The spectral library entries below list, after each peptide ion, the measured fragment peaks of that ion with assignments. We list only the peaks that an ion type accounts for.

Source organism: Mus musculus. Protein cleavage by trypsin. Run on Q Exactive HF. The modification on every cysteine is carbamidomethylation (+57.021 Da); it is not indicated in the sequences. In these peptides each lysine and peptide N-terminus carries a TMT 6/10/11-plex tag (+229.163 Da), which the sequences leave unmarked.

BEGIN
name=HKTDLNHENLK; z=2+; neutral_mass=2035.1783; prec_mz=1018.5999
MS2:
110.072 | 6 = Imm-H
230.170 | 100 = whole tag
339.235 | 6 = a1
367.230 | 11 = b1
376.276 | 39 = y1
489.361 | 12 = y2
574.342 | 4 = int(KTD)
584.350 | 4 = b6 2+
586.377 | 3 = y3-NH3
603.403 | 17 = y3
652.878 | 4 = b7 2+
696.493 | 6 = a2
717.400 | 3 = b8 2+
717.901 | 3 = b8 2+ M+1
724.489 | 12 = b2
732.447 | 11 = y4
774.422 | 5 = b9 2+
774.922 | 6 = b9 2+ M+1
825.540 | 4 = b3
869.505 | 8 = y5
940.563 | 36 = b4
966.525 | 3 = y6-NH3
983.550 | 6 = y6
1010.091 | 4 = precursor-NH3 2+
1025.652 | 3 = a5
1053.646 | 4 = b5
1096.633 | 8 = y7
1167.692 | 12 = b6
1304.750 | 4 = b7
1312.709 | 4 = y9
1433.791 | 3 = b8
1434.793 | 3 = b8 M+1
1547.831 | 4 = b9
1548.837 | 5 = b9 M+1
END
Confidence in the match: confident

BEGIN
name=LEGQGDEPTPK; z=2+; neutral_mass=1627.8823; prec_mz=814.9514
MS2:
230.171 | 100 = whole tag
315.260 | 19 = a1
343.254 | 24 = b1
376.276 | 26 = y1
444.303 | 8 = a2
472.297 | 24 = b2
473.329 | 84 = y2
529.319 | 8 = b3
574.377 | 4 = y3
629.383 | 9 = a4
657.379 | 11 = b4
671.431 | 25 = y4
714.400 | 6 = b5
782.463 | 10 = y5-H2O
800.471 | 7 = y5
829.427 | 50 = b6
930.474 | 9 = a7
958.470 | 21 = b7
972.521 | 5 = y7
1055.521 | 4 = b8
1128.576 | 5 = a9
1138.560 | 3 = b9-H2O
1156.571 | 6 = b9
1157.594 | 5 = y9
END
Confidence in the match: confident

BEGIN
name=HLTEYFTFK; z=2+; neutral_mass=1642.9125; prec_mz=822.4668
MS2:
110.072 | 5 = Imm-H
120.081 | 3 = Imm-F
136.076 | 5 = Imm-Y
230.171 | 100 = whole tag
339.235 | 7 = a1
367.230 | 15 = b1
376.276 | 13 = y1
480.315 | 5 = b2
523.346 | 4 = y2
581.362 | 2 = b3
624.393 | 5 = y3
682.410 | 2 = a4
710.406 | 6 = b4
873.469 | 3 = b5
934.530 | 3 = y5
1063.558 | 2 = y6
1164.613 | 2 = y7
END
Confidence in the match: confident

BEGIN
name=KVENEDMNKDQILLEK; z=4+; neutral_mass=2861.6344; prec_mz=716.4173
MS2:
104.053 | 7 = Imm-M
230.171 | 100 = whole tag
294.218 | 8 = b1 2+
376.276 | 46 = y1
408.274 | 18 = b3 2+
465.296 | 6 = b4 2+
505.319 | 31 = y2
529.818 | 6 = b5 2+
587.331 | 36 = b6 2+
587.427 | 9 = b1
618.404 | 35 = y3
631.013 | 34 = b10 3+
673.699 | 29 = b11 3+
711.394 | 13 = b12 3+
731.488 | 33 = y4
749.091 | 6 = b13 3+
844.572 | 9 = y5
946.017 | 8 = b10 2+
972.630 | 7 = y6
1010.047 | 8 = b11 2+
1087.661 | 6 = y7
1173.653 | 7 = b6
END
Confidence in the match: confident

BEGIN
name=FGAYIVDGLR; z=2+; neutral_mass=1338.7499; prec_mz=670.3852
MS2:
112.088 | 5 = Imm-R-NH3
120.081 | 47 = Imm-F
136.076 | 21 = Imm-Y
143.118 | 11 = int(GL-CO)
158.093 | 17 = y1-NH3
171.113 | 6 = int(GL)
175.119 | 55 = y1
230.171 | 87 = whole tag
271.177 | 5 = y2-NH3
272.125 | 3 = int(VDG)
288.203 | 4 = y2
292.130 | 7 = int(GAY)
328.199 | 9 = y3-NH3
345.225 | 100 = y3
349.244 | 10 = a1
377.240 | 10 = b1
405.214 | 4 = int(GAYI)
434.260 | 13 = b2
443.226 | 5 = y4-NH3
477.302 | 10 = a3
505.298 | 35 = b3
640.367 | 15 = a4
668.362 | 48 = b4
753.451 | 8 = a5
781.447 | 20 = b5
880.513 | 4 = b6
963.530 | 7 = y9
995.541 | 9 = b7
1052.565 | 4 = b8
END
Confidence in the match: confident